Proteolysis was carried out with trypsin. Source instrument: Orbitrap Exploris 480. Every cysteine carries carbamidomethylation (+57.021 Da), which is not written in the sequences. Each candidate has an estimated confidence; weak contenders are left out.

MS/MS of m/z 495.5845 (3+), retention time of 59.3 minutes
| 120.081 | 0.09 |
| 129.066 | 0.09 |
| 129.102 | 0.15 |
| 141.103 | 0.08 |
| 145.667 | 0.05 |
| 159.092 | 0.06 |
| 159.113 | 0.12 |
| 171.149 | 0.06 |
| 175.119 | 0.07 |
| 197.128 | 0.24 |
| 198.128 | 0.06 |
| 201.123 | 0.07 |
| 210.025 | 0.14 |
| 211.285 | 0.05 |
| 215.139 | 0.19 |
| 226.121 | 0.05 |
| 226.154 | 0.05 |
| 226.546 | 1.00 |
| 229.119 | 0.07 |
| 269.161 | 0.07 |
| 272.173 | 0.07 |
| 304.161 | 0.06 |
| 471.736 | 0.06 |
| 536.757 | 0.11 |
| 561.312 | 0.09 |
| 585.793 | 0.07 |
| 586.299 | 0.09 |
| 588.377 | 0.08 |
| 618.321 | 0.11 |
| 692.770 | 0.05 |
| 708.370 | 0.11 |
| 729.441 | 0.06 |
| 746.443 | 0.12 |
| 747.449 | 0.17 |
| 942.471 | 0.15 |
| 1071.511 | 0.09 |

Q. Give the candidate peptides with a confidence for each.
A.
1. AGSVVESFFKEER (secure)

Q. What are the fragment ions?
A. y(7) at 942.471, y(5) at 708.370, y(9)(2+) isotope at 586.299, y(8) at 1071.511, imm F at 120.081, b(2) at 129.066, y(1) at 175.119, y(9)(2+) at 585.793, y(2) at 304.161, y(7)(2+) at 471.736

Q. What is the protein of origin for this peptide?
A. Peptidase M3 (JM64_00710, A0A172T132, Fervidobacterium pennivorans), residues 315 to 327; number of other genes with the same peptide: 2.

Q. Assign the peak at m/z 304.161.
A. m/z 304.161 is assigned as y(2), that is, the last 2 residues (ER), charge 1+.